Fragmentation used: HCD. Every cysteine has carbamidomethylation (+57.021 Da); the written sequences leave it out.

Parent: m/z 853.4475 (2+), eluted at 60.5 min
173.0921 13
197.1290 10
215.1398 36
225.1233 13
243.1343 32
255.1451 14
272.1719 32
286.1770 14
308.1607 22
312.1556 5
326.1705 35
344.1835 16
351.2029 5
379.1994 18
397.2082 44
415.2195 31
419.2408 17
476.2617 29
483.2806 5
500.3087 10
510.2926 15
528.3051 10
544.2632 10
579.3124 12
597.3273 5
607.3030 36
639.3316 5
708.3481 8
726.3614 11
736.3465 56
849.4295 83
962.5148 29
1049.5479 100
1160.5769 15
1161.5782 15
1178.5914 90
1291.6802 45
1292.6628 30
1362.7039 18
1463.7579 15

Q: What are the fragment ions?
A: 272.1719 [y2], 419.2408 [y3], 476.2617 [y4], 607.3030 [y5], 736.3465 [y6], 849.4295 [y7], 962.5148 [y8], 1049.5479 [y9], 1178.5914 [y10], 1291.6802 [y11], 1362.7039 [y12], 1463.7579 [y13], 243.1343 [b2], 344.1835 [b3], 415.2195 [b4], 528.3051 [b5], 255.1451 [y2-NH3], 1160.5769 [y10-H2O], 225.1233 [b2-H2O], 326.1705 [b3-H2O], 397.2082 [b4-H2O], 510.2926 [b5-H2O], 639.3316 [b6-H2O], 726.3614 [b7-H2O], 215.1398 [a2], 500.3087 [a5], 173.0921 [internal-TA], 286.1770 [internal-LTA], 1161.5782 [y10-H2O M+1]

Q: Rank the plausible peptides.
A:
#1 ELTALESLIEMGFPR (confidence 99%)

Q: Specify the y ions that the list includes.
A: y2, y3, y4, y5, y6, y7, y8, y9, y10, y11, y12 and y13.

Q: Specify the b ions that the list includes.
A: b2, b3, b4 and b5.

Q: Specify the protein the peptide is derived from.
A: UBX domain-containing protein 1 (UBXN1, Q04323), residues 3 to 17.

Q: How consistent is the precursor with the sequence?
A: From the calculated m/z, 853.4451, an error of +2.8 ppm follows.